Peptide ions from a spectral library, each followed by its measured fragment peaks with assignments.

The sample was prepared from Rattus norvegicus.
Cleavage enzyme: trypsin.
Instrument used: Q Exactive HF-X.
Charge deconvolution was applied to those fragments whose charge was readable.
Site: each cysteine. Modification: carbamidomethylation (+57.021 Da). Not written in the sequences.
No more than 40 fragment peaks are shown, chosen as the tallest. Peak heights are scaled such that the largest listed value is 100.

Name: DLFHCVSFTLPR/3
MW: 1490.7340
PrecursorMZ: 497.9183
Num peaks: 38
101.191 6
110.072 37 imm. H
120.081 99 imm. F
175.119 21 y1
180.639 6
187.145 12
201.123 85 a2
207.113 7
218.084 6
229.116 11 b2
232.111 6
255.143 30 y2-NH3
268.109 12
272.173 32 y2
285.135 32 int FH
301.844 7
341.174 19
359.186 17
369.166 39
377.196 9
385.257 14 y3
387.181 100
397.167 13 int HCV
405.191 40
415.174 49
423.203 24
433.189 14
445.161 13
486.301 72 y4
513.245 10 b4
516.244 8
633.373 42 y5
673.274 13 b5
702.395 9 y6-H2O
720.407 18 y6
841.375 6 b7-H2O
859.400 8
979.525 16
Estimated confidence: 0.98